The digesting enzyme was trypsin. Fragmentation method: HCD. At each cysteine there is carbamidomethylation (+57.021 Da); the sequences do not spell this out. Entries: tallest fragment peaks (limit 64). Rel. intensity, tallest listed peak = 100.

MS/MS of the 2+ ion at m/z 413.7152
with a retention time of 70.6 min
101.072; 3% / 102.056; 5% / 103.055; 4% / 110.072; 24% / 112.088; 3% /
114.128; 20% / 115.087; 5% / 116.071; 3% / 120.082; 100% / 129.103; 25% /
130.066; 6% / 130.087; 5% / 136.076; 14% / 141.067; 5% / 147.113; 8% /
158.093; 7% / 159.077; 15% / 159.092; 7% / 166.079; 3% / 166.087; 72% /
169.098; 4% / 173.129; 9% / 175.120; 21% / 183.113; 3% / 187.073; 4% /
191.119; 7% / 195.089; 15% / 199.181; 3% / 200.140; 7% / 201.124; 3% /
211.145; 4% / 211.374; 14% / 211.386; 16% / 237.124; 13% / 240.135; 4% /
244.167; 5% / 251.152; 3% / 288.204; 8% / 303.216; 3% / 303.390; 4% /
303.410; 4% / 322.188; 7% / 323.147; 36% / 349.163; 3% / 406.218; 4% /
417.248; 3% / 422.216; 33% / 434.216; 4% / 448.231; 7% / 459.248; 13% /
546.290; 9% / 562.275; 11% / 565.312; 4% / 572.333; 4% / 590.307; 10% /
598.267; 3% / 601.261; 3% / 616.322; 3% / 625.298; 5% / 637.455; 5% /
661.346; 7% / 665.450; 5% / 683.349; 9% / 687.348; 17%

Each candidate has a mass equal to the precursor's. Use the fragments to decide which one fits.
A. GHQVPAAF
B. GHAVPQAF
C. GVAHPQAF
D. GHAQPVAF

Answer: A, GHQVPAAF. Looking at matched b and y ions, we get 7 for A, 5 for B, 4 for C and 5 for D.

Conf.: strong, 95%
Assignments: 166.087 y1 | 237.124 y2 | 195.089 b2 | 323.147 b3 | 422.216 b4 | 590.307 b6 | 661.346 b7 | 169.098 PA internal | 240.135 PAA internal | 101.072 Imm-Q | 110.072 Imm-H | 120.082 Imm-F